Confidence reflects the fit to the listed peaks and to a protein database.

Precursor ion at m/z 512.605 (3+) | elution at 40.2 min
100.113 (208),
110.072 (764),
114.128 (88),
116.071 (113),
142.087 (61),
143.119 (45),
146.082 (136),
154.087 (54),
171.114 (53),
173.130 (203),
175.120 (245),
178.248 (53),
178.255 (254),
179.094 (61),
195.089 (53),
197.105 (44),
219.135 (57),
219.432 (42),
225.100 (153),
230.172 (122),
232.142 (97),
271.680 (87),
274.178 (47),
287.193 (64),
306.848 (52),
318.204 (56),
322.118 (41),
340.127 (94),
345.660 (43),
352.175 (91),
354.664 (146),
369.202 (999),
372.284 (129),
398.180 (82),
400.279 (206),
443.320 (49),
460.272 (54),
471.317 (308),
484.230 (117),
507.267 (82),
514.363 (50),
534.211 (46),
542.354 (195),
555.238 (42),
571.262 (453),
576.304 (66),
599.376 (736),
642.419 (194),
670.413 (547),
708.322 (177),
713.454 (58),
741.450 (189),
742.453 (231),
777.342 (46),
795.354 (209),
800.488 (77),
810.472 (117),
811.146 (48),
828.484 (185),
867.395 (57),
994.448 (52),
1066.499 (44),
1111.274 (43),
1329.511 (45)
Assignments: 175.120 = y1+ +R | 232.142 = y2+ +G | 369.202 = y3+ +H | 484.230 = y4+ +D | 571.262 = y5+ +S | 708.322 = y6+ +H | 354.664 = y6++ | 795.354 = y7+ +S | 398.180 = y7++ | 994.448 = y10+ +GAA | 287.193 = b1+ +[TMT6plex]-G | 400.279 = b2+ +I | 471.317 = b3+ +A | 542.354 = b4+ +A | 599.376 = b5+ +G | 670.413 = b6+ +A | 741.450 = b7+ +A | 828.484 = b8+ +S | 352.175 = y3-NH3+ | 345.660 = y6-H2O++ | 777.342 = y7-H2O+ | 810.472 = b8-H2O+ | 372.284 = a2+ | 443.320 = a3+ | 642.419 = a6+ | 713.454 = a7+ | 800.488 = a8+ | 195.089 = int(HG) | 197.105 = int(SH-CO) | 225.100 = int(SH) | 322.118 = int(HSD-H2O) | 340.127 = int(HSD) | 110.072 = Imm-H | 230.172 = cleaved tag
Interpretation: [TMT6plex]-GIAAGAASHSDHGR
Posterior probability: 0.99
Mods: a TMT 6/10/11-plex tag on the N-terminus
Chemical formula: C60[13C]4H103N22[15N]O21
Calculated monoisotopic mass: 1534.7803 Da
Source protein: Carbon monoxide dehydrogenase (Dhaf_3792, B8FRP8)
Position in protein: 83-96
Organism: Desulfitobacterium hafniense
Residues the ladder does not order: none

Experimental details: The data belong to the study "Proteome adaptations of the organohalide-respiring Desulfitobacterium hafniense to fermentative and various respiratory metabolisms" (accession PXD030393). Species of origin: Desulfitobacterium hafniense DCB-2. Experimental condition: strain: DCB-2; material: cells; extract: OFF-Gel peptide fraction; fraction: 11. Proteolysis: trypsin. Spectra were recorded on Orbitrap Fusion Lumos using HCD fragmentation.